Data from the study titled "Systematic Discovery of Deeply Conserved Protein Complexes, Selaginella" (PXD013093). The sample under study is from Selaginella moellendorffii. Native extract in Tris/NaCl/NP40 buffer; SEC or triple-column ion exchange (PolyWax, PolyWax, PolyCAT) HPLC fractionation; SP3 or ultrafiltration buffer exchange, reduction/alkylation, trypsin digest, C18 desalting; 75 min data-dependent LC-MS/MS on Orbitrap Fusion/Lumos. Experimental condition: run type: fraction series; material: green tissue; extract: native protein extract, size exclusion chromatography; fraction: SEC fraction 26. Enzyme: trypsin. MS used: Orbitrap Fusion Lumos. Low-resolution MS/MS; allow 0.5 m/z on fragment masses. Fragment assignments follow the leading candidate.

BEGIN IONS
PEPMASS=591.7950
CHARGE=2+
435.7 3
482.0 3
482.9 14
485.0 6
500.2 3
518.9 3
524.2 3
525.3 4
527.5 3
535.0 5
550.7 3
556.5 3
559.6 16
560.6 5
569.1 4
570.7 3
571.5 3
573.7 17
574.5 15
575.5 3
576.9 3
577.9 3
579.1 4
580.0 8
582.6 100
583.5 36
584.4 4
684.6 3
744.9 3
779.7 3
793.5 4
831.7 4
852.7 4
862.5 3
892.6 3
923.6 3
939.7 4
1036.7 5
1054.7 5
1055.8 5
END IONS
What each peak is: parent-H2O++ 582.6, b6 779.7, b8 923.6, y8 939.7, y9 1054.7
Peptide: KDFQEMSGLK
Confidence: 99%
Modified residues: none | Calculated monoisotopic mass: 1181.5751 Da | Precursor error: +0.3 ppm | Matched intensity: 36% | Cleavages seen: 4 of 9 | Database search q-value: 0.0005 | Residues whose order the peaks leave open: F3-M6, S7-G8, L9-K10